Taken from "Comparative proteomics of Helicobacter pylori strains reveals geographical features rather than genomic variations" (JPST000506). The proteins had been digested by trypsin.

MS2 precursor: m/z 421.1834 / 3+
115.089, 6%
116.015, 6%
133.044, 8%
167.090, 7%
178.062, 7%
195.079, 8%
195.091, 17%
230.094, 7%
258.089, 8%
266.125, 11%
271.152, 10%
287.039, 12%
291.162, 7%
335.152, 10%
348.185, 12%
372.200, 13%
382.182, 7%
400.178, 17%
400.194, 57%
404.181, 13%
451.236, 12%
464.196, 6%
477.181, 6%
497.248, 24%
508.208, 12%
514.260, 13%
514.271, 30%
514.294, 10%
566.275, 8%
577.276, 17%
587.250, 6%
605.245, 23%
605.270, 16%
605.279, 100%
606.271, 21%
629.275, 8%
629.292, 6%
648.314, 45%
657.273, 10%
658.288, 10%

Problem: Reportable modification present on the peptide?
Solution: Yes, record carbamidomethylation on C5 and carbamidomethylation on C7.

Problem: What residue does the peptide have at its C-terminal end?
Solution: Lysine, K.

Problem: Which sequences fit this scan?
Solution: RNEPC(cam)PC(cam)GSGK
Posterior probability: 0.99

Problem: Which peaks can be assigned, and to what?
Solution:
133.044	imm(C(cam))
271.152	b2
291.162	y3
348.185	y4
372.200	a3
382.182	b3-H2O
400.194	b3
477.181	b8-H2O++
497.248	b4
587.250	y6-H2O
605.270	y6
657.273	b5